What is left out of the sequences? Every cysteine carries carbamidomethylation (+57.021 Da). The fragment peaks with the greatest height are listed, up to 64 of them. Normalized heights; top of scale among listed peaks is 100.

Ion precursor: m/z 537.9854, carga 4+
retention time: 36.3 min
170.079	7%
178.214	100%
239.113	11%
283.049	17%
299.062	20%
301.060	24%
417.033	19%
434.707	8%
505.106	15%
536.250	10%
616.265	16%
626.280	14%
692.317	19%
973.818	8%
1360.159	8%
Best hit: THTGERPYECPECDK[GG]R
How sure: fairly confident
Close rivals: none
Mods: a diglycine remnant of ubiquitin on K15 | Elemental formula: C86H133N29O32S2 | Mass error: +0.6 ppm | Share of listed intensity explained: 19% | Cleavages seen: 4 of 15 | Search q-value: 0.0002 | Measured neutral mass: 2147.912 Da | Residues whose order the peaks leave open: T1-H2, T3-E9, P11-E12, C13-R16
Annotation:
170.079	7% [n/a]
178.214	100% [n/a]
239.113	11% [b2]
283.049	17% [n/a]
299.062	20% [n/a]
301.060	24% [n/a]
417.033	19% [n/a]
434.707	8% [n/a]
505.106	15% [n/a]
536.250	10% [b9++]
616.265	16% [b10++]
626.280	14% [n/a]
692.317	19% [y4]
973.818	8% [n/a]
1360.159	8% [n/a]

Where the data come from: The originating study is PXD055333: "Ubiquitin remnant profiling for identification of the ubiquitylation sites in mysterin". The sample derives from Homo sapiens. Sample conditions: strain: HEK293T; material: cells; extract: K-ε-GG ubiquitin remnant peptide enrichment. Proteolytic enzyme: trypsin. Instrument: Orbitrap Fusion Lumos, HCD.